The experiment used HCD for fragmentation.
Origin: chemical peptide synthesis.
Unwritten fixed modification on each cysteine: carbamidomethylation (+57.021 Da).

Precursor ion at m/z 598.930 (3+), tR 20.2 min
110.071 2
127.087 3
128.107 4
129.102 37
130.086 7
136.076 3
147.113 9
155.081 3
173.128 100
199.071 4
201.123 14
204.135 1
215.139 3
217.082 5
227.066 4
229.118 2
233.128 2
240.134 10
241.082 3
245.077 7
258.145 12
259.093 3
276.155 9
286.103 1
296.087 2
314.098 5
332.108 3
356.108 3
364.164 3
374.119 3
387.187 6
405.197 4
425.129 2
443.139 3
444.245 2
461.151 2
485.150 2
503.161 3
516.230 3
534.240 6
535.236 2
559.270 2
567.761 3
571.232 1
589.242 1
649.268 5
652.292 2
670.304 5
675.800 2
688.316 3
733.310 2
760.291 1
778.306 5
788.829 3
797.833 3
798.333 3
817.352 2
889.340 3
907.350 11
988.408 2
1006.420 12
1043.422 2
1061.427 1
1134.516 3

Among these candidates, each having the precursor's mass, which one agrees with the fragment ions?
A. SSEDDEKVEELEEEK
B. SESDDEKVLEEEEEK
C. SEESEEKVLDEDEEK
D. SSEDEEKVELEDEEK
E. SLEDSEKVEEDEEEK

Option E: SLEDSEKVEEDEEEK. Match counts for b and y ions: 4 for A, 5 for B, 5 for C, 4 for D and 14 for E.

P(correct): 0.99
Fragment assignments: y1 = 147.113; y2 = 276.155; y3 = 405.197; y4 = 534.240; y5 = 649.268; y6 = 778.306; y7 = 907.350; y8 = 1006.420; y9 = 1134.516; y9++ = 567.761; y11++ = 675.800; y12++ = 733.310; y13++ = 797.833; b2 = 201.123; y1-H2O = 129.102; y1-NH3 = 130.086; y2-H2O = 258.145; y3-H2O = 387.187; y4-H2O = 516.230; y6-H2O = 760.291; y7-H2O = 889.340; y8-H2O = 988.408; y13-H2O++ = 788.829; a2 = 173.128; SE-H2O internal = 199.071; SE internal = 217.082; ED-H2O internal = 227.066; VE internal = 229.118; EE-H2O internal = 241.082; ED internal = 245.077; EE internal = 259.093; EDS-H2O internal = 314.098; EDS internal = 332.108; EED-H2O internal = 356.108; EED internal = 374.119; SEKV internal = 444.245; EDSE internal = 461.151; EEDE internal = 503.161; y13++ isotope = 798.333